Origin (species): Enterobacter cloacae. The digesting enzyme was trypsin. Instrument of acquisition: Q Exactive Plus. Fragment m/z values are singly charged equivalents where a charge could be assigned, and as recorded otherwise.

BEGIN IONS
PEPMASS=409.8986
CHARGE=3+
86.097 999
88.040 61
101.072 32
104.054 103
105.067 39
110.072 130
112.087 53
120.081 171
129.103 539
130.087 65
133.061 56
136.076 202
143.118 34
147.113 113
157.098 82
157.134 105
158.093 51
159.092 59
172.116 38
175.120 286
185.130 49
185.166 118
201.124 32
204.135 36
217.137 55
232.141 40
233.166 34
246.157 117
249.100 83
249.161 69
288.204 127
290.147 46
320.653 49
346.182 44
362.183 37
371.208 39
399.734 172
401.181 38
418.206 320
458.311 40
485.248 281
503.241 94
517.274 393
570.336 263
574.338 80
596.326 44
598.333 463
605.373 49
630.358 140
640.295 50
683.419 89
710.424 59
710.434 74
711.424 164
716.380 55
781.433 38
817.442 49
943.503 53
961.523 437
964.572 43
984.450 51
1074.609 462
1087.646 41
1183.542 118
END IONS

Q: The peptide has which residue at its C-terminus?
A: It is lysine (K).

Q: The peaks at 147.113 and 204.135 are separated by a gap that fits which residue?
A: The two peaks differ by 57.022; this matches glycine (G), residue mass 57.021.

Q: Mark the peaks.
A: {"147.113": "y1", "204.135": "y2", "517.274": "y5", "630.358": "y6", "485.248": "b4", "598.333": "b5", "711.424": "b6", "129.103": "y1-H2O", "130.087": "y1-NH3", "143.118": "a2", "86.097": "immonium L/I", "101.072": "immonium Q", "159.092": "immonium W"}

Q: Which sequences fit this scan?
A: VAQWLLQNAGK
Confidence: secure, 98%
Next best: nothing close

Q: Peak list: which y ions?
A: y1, y2, y5 and y6.

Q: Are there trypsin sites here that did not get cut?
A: It has none.

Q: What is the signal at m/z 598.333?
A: Identity of m/z 598.333: b5 - the first 5 residues (VAQWL), charge 1+.

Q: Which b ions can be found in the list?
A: b4, b5 and b6.